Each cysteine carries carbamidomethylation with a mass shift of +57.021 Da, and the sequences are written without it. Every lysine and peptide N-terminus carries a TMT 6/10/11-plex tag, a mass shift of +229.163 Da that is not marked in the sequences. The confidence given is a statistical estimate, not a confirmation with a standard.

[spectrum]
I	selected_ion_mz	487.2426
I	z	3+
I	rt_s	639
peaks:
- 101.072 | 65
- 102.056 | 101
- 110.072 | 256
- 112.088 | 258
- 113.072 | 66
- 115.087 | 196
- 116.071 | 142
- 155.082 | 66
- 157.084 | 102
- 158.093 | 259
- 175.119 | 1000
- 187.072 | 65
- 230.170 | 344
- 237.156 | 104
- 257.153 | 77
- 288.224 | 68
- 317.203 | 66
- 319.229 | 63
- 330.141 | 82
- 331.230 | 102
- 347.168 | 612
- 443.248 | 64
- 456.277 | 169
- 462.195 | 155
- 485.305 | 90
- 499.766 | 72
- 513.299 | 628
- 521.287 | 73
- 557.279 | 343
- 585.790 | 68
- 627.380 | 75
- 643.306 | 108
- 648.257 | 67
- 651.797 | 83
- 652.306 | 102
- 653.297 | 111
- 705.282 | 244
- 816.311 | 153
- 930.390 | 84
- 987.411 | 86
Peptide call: SRGPQGGEDGDR, 99%
PTMs: only the fixed ones
Formula: C54[13C]4H95N20[15N]O23
Monoisotopic mass: 1458.7014 Da
Matched intensity: 78%
Bond coverage: 10 of 11
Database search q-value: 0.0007
Source protein: Corrinoid adenosyltransferase MMAB (Mmab, Q9D273)
Location: 28-39
Measured neutral mass: 1458.706 Da
Cleavage: one end was not made by the enzyme
Residues the ladder does not order: G7-E8
Ions assigned:
101.072	imm(Q)
102.056	imm(E)
112.088	imm(R-NH3)
155.082	int GP
158.093	y1-NH3
175.119	y1
187.072	int GE
230.170	tag ion
237.156	b2 2+
257.153	b3-NH3 2+
317.203	b1
330.141	y3-NH3
347.168	y3
456.277	b2-NH3
462.195	y4
499.766	b8 2+
513.299	b3-NH3
557.279	b9 2+
585.790	b10 2+
627.380	b4
643.306	b11 2+
648.257	y6
705.282	y7
816.311	y8-NH3
930.390	y9
987.411	y10

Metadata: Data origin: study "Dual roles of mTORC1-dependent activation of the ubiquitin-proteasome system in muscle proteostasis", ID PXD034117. The sample originates from Mus musculus. Sample details: material: skeletal muscle. Proteins were cut into peptides with trypsin. The spectra were recorded on Q Exactive HF.